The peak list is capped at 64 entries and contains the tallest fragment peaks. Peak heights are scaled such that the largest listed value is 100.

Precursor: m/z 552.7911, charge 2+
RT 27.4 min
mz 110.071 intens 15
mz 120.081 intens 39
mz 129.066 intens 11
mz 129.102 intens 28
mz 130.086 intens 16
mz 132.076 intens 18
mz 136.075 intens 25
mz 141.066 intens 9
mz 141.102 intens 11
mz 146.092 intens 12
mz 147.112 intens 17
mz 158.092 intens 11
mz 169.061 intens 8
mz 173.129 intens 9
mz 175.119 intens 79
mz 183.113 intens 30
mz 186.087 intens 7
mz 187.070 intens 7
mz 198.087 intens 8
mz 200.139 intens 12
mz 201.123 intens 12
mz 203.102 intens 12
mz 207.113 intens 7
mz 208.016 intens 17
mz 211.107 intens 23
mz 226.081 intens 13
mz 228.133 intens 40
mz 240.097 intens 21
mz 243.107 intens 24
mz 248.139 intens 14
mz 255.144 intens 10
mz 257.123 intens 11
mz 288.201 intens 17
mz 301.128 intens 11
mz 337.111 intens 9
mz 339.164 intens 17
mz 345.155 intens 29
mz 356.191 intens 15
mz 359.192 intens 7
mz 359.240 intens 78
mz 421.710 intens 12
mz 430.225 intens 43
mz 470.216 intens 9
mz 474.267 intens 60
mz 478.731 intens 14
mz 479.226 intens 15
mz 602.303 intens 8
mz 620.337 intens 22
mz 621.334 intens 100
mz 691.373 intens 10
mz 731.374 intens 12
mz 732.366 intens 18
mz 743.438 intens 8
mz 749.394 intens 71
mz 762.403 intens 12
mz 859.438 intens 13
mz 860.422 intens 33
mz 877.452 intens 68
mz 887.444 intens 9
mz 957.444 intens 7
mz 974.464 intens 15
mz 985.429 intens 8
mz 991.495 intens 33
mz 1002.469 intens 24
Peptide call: INQQFDALR (confidence 90%)
PTMs: none; Molecular formula: C48H77N15O15; Monoisotopic mass: 1103.5724 Da; Precursor error: -4.3 ppm; Bonds covered: 8 of 8; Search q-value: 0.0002
Peaks accounted for: 175.119 is y1, 288.201 is y2, 359.240 is y3, 474.267 is y4, 621.334 is y5, 749.394 is y6, 877.452 is y7, 991.495 is y8, 228.133 is b2, 356.191 is b3, 158.092 is y1-NH3, 732.366 is y6-NH3, 859.438 is y7-H2O, 860.422 is y7-NH3, 430.225 is y7-H2O^2, 974.464 is y8-NH3, 211.107 is b2-NH3, 339.164 is b3-NH3, 200.139 is a2, 187.070 is internal-DA, 243.107 is internal-NQ, 257.123 is internal-QQ, 120.081 is F immonium

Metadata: The proteins had been digested by trypsin. Setup: Q Exactive, HCD.